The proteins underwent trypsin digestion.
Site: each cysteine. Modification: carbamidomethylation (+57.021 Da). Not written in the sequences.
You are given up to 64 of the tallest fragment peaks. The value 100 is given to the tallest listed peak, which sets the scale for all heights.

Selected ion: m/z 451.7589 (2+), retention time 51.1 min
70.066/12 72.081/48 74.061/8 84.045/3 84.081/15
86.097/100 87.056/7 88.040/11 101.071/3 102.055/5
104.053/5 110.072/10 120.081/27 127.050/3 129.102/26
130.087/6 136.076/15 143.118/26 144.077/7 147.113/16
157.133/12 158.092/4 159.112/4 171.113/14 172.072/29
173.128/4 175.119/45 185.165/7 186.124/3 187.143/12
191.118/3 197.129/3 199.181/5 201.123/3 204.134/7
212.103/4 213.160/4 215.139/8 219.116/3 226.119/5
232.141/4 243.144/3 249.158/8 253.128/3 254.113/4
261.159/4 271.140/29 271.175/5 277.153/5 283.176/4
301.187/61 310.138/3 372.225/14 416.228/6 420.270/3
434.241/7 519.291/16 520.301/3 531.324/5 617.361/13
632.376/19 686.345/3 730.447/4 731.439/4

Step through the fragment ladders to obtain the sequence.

Precursor: m/z 451.7589; charge: 2+; neutral mass: 901.503 Da.

Reading the y ions from the C-terminus, with water plus a proton (19.018) as the start:
y1 147.113: +128.095 = K
y2 204.134: +57.021 = G
y3 301.187: +97.053 = P
y4 372.225: +71.038 = A
y5 519.291: +147.066 = F
y6 632.376: +113.085 = L/I
y7 731.439: +99.063 = V
From the end of the y ladder to the whole peptide (MH+): 171.07 = a gap, perhaps G + N

b series from the N-terminal end, starting value H+ (1.007):
b2 172.072: +171.065 = a gap, perhaps G + N
b3 271.140: +99.068 = V

That gives {171.065}VLFAPGK; these steps do not settle the rest. Read L as L or I.

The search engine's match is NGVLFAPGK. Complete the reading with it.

NG weighs 171.064, for the gap of 171.065.
The peptide's calculated mass is 901.502 Da.

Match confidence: almost certain, 99%
Explained peaks:
imm(P)	70.066
imm(V)	72.081
imm(K-NH3)	84.081
imm(L/I)	86.097
a1	87.056
imm(F)	120.081
y1-H2O	129.102
y1-NH3	130.087
a2	144.077
y1	147.113
b2	172.072
internal-VL-CO	185.165
y2-H2O	186.124
y2	204.134
internal-VL	213.160
internal-APG	226.119
a3	243.144
b3-H2O	253.128
b3-NH3	254.113
internal-LF	261.159
b3	271.140
y3-H2O	283.176
y3	301.187
y4	372.225
y5	519.291
y6	632.376
y7	731.439